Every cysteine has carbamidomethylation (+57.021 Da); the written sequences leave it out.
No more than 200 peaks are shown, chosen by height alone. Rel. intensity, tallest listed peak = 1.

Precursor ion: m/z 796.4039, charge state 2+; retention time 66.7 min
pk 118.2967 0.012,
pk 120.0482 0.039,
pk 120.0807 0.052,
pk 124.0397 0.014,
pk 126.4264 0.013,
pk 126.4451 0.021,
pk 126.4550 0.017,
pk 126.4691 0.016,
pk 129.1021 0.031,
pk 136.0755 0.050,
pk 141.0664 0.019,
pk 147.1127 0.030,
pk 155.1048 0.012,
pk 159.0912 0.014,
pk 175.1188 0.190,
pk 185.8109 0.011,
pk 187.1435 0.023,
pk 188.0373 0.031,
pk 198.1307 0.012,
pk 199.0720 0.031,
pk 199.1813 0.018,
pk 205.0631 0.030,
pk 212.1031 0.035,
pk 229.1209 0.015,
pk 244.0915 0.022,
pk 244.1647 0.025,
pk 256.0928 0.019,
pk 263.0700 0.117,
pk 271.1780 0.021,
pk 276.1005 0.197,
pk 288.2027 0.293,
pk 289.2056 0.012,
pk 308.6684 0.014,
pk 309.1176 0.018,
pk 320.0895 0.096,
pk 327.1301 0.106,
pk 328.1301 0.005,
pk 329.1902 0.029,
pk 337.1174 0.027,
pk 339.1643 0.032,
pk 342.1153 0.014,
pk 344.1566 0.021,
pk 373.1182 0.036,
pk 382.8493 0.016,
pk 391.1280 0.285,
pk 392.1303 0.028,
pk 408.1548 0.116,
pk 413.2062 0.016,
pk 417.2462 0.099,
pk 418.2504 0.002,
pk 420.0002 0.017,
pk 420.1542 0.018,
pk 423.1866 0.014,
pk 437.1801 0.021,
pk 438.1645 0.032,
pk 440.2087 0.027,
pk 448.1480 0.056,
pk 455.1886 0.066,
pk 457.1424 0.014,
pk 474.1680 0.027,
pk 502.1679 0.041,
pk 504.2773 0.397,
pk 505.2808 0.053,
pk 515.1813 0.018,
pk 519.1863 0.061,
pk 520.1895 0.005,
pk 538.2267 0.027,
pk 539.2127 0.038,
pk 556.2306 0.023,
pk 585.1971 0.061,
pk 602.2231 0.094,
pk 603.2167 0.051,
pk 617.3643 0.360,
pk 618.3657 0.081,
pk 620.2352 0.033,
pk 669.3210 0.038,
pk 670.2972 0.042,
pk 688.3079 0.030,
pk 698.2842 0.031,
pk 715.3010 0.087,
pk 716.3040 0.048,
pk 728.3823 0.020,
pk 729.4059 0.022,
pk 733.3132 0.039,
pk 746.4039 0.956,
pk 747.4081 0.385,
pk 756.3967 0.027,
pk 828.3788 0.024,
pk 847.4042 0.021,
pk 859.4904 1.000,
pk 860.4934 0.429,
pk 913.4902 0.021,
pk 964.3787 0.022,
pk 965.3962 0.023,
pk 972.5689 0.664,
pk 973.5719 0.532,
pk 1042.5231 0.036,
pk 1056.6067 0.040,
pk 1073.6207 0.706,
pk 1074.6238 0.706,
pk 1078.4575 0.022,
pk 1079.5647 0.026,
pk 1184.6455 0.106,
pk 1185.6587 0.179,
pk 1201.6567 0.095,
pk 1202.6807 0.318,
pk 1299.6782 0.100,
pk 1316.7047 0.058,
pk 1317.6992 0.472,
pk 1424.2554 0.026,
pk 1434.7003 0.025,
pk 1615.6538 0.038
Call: AGM(+15.99)DQTLIELSELR [0.99]
Chemical formula: C66H114N18O25S
Calculated monoisotopic mass: 1590.7923 Da
Precursor mass error: +0.6 ppm
Backbone bonds with an ion: 11 of 13
Precursor neutral mass: 1590.793 Da
Residues whose order the peaks leave open: A1-M3
Marked peaks:
y1+	175.1188
y2+	288.2027
y3+	417.2462
y4+	504.2773
y5+	617.3643
y6+	746.4039
y7+	859.4904
y8+	972.5689
y9+	1073.6207
y11+	1316.7047
b3+	276.1005
b4+	391.1280
b5+	519.1863
b6+	620.2352
b7+	733.3132
y2-NH3+	271.1780
y10-NH3+	1184.6455
y11-NH3+	1299.6782
b3-CH4SO+	212.1031
b4-CH4SO+	327.1301
b4-H2O+	373.1182
b5-CH4SO+	455.1886
b6-H2O+	602.2231
b7-CH4SO+	669.3210
b7-H2O+	715.3010
internal GM(+15.99)	205.0631
internal DQ	244.0915
internal M(+15.99)D	263.0700
internal GM(+15.99)D	320.0895
internal GM(+15.99)DQ	448.1480
y2+ 13C	289.2056
b4-CH4SO+ 13C	328.1301
b4+ 13C	392.1303
y3+ 13C	418.2504
y4+ 13C	505.2808
b5+ 13C	520.1895
y5+ 13C	618.3657
b7-H2O+ 13C	716.3040
y6+ 13C	747.4081
y7+ 13C	860.4934
y8+ 13C	973.5719
y9+ 13C	1074.6238

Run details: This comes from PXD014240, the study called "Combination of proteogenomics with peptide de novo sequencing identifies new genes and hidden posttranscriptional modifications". The sample was prepared from Sordaria macrospora. Recorded for this sample: strain: R19027 (wild type); genotype: wild type; genome: PRJNA391581; material: mycelium; time: 7 days; medium: BMM liquid medium; method: trypsin digestion, pH 8. Peptides were produced with trypsin as the protease.